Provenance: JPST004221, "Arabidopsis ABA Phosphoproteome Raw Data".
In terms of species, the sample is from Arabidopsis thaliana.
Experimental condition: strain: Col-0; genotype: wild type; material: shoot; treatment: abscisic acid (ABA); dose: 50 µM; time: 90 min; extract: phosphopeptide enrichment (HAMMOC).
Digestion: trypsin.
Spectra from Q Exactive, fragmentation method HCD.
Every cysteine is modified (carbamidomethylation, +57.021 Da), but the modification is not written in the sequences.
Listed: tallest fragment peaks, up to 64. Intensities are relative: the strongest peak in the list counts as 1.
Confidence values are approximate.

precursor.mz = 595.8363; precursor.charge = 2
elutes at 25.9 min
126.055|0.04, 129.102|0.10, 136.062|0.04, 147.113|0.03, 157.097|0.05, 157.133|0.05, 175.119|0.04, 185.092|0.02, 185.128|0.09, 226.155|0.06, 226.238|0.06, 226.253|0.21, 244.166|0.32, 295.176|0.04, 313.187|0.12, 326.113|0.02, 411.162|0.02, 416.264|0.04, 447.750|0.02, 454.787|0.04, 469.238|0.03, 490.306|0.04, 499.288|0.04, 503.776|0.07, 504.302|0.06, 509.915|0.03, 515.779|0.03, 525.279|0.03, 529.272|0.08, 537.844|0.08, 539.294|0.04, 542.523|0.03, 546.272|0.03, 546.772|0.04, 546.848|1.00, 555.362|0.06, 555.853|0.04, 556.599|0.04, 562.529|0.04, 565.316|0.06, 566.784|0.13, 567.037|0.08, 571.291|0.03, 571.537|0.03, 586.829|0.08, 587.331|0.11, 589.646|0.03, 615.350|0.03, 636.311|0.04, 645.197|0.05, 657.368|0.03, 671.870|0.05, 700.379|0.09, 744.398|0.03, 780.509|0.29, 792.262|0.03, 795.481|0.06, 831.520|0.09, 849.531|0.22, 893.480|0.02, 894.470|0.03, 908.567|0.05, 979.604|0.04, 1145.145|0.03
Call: IAITRPKS(+79.97)PK (0.99)
Mods: phosphorylation on S8
Formula: C50H92N15O16P
Precursor mass error: -0.3 ppm
Intensity explained: 59%
Backbone bonds with an ion: 6 of 9
Neutral mass: 1189.658 Da
Assigned peaks: precursor-H3PO4++ (546.85), y2 (244.17), b7 (780.51), b8-H3PO4 (849.53), y3-H3PO4 (313.19), precursor-H2O++ isotope (587.33), y1-H2O (129.10), b2 (185.13), precursor-H2O++ (586.83), y8++ (503.78), b5 (555.36), y7-H3PO4 (795.48), y2-H2O (226.16), a2 (157.13), y8-H3PO4 (908.57), y9++ (539.29), y9-H3PO4++ (490.31), y8-H3PO4++ (454.79), y9-H3PO4 (979.60), y5 (636.31), y1 (147.11), y3 (411.16)